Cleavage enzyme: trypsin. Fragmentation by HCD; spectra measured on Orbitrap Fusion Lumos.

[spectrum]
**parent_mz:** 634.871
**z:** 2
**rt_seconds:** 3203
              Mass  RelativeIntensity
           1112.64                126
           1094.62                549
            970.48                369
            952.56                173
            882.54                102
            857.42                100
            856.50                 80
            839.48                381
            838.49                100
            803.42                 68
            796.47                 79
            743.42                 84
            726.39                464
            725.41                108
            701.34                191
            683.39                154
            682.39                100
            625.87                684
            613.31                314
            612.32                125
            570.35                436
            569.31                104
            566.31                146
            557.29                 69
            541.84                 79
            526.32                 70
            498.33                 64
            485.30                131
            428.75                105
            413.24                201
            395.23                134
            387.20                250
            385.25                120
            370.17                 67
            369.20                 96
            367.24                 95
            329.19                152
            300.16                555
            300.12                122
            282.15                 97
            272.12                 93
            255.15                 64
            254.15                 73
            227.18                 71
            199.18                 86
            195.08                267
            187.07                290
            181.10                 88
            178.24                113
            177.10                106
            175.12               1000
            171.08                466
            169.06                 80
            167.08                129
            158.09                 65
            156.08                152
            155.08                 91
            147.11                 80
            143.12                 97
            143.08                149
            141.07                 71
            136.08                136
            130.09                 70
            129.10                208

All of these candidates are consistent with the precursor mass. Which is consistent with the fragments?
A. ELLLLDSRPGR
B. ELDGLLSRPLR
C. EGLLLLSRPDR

Choice C (EGLLLLSRPDR). Counting the matched b and y ions gives 5 for A, 3 for B and 14 for C.

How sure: 0.99
Fragment annotation:
mz,ion
175.12,y1
387.20,y3
743.42,y6
856.50,y7
428.75,y7++
485.30,y8++
541.84,y9++
570.35,y10++
187.07,b2
300.16,b3
413.24,b4
526.32,b5
882.54,b8
1094.62,b10
158.09,y1-NH3
370.17,y3-NH3
612.32,y5-H2O
613.31,y5-NH3
725.41,y6-H2O
726.39,y6-NH3
838.49,y7-H2O
839.48,y7-NH3
952.56,y8-NH3
169.06,b2-H2O
282.15,b3-H2O
395.23,b4-H2O
385.25,a4
498.33,a5
625.87,p-H2O++
199.18,int LL-CO
227.18,int LL